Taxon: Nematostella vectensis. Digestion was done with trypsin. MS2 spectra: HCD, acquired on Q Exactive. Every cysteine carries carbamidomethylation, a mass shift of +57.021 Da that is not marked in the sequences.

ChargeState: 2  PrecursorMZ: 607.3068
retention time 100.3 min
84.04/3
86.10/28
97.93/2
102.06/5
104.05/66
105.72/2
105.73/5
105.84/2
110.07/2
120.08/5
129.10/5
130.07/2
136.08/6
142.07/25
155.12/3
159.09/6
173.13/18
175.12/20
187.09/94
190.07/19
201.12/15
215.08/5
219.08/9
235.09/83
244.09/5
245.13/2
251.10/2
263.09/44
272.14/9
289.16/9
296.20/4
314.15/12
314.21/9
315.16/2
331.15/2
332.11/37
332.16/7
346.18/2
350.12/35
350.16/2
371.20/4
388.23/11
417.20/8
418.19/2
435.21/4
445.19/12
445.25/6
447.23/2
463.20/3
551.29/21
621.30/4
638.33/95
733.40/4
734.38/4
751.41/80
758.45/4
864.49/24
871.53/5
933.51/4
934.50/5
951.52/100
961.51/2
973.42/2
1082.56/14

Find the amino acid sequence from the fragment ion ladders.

The precursor ion at m/z 607.3068 carries charge 2+, so its neutral mass is 1212.599 Da.

y series, C-terminal residue first, counted from water plus a proton (19.018):
y1 175.12: +156.10 = R
y2 289.16: +114.04 = N
y3 388.23: +99.07 = V
y4 551.29: +163.06 = Y
y5 638.33: +87.04 = S
y6 751.41: +113.08 = L/I
y7 864.49: +113.08 = L/I
y8 951.52: +87.03 = S
y9 1082.56: +131.04 = M
MH+ - last y ion: 131.05 = M

Stepping through the b ions from the N-terminus, beginning from a proton (1.007):
b2 263.09: +262.08 = possibly D + F, or M + M
b3 350.12: +87.03 = S
b4 463.20: +113.08 = L/I

The peptide comes out as MMSLLSYVNR, calculated mass 1212.600 Da. The steps do not tell L from I, so the letters chosen there are not shown by the ladders.

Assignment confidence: confident, 99%
What each peak is: 86.10 is immonium L/I, 104.05 is immonium M, 136.08 is immonium Y, 173.13 is internal-SL-CO, 175.12 is y1, 201.12 is internal-SL, 219.08 is internal-MS, 235.09 is a2, 251.10 is internal-SY, 263.09 is b2, 272.14 is y2-NH3, 289.16 is y2, 296.20 is internal-SLL-H2O, 314.15 is internal-MSL-H2O, 314.21 is internal-SLL, 332.11 is b3-H2O, 332.16 is internal-MSL, 350.12 is b3, 371.20 is y3-NH3, 388.23 is y3, 435.21 is a4, 445.19 is b4-H2O, 445.25 is internal-MSLL, 463.20 is b4, 551.29 is y4, 621.30 is y5-NH3, 638.33 is y5, 733.40 is y6-H2O, 734.38 is y6-NH3, 751.41 is y6, 864.49 is y7, 933.51 is y8-H2O, 934.50 is y8-NH3, 951.52 is y8, 1082.56 is y9